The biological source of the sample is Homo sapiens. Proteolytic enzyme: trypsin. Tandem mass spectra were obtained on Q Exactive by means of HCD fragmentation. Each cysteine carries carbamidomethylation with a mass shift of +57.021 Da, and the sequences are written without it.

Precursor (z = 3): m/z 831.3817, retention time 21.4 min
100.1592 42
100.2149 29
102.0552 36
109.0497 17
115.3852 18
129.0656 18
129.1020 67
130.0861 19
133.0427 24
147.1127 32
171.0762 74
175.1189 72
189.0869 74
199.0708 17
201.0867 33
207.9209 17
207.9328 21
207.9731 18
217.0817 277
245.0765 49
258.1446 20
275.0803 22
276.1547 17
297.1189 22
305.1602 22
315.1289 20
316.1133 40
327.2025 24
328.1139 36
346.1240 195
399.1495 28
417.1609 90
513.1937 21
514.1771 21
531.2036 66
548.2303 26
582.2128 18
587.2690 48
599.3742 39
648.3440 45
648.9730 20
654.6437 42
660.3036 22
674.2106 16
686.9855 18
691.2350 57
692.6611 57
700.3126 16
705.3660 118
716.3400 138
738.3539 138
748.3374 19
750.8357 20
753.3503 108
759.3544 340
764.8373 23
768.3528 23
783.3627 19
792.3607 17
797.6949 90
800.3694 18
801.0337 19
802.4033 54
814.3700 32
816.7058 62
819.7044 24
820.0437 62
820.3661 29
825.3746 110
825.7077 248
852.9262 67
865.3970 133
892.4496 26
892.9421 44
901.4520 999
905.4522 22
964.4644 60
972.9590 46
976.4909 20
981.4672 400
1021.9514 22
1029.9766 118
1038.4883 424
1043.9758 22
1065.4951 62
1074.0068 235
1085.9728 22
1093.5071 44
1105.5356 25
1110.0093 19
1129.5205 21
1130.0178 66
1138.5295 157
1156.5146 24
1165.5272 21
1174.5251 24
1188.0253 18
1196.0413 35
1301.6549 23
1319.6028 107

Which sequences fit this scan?
- TDEANCPTKRPEEVCGPTQFR: 99%

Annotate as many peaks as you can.
901.4520 is y15^2 | 1038.4883 is y17^2 | 981.4672 is y16^2 | 759.3544 is y19^3 | 217.0817 is b2 | 825.7077 is precursor-NH3^3 | 1074.0068 is y18^2 | 346.1240 is b3 | 1138.5295 is y19^2 | 716.3400 is y18^3 | 738.3539 is y12^2 | 865.3970 is y7 | 705.3660 is y6 | 1029.9766 is y17-NH3^2 | 825.3746 is precursor-H2O^3 | 1319.6028 is y11 | 797.6949 is y20^3 | 417.1609 is b4 | 189.0869 is a2 | 175.1189 is y1 | 852.9262 is y14^2 | 531.2036 is b5 | 1130.0178 is y19-NH3^2 | 1065.4951 is y18-NH3^2 | 964.4644 is y8 | 691.2350 is b6 | 802.4033 is y13^2 | 245.0765 is internal-DE | 587.2690 is b10^2 | 972.9590 is y16-NH3^2 | 648.3440 is y5 | 892.9421 is y15-NH3^2 | 1093.5071 is y9 | 316.1133 is internal-DEA | 102.0552 is imm. E | 328.1139 is b3-H2O | 1196.0413 is y20^2 | 201.0867 is internal-EA | 814.3700 is b14^2 | 399.1495 is b4-H2O | 892.4496 is y15-H2O^2 | 133.0427 is imm. C(cam) | 327.2025 is internal-PTK | 764.8373 is b13^2 | 275.0803 is internal-NC | 305.1602 is y2-NH3 | 1085.9728 is b19^2 | 1021.9514 is b18^2 | 660.3036 is y11^2 | 297.1189 is internal-EAN-H2O | 513.1937 is b5-H2O | 514.1771 is b5-NH3 | 1129.5205 is y19-H2O^2 | 315.1289 is internal-EAN | 199.0708 is b2-H2O | 674.2106 is b6-NH3 | 700.3126 is b12^2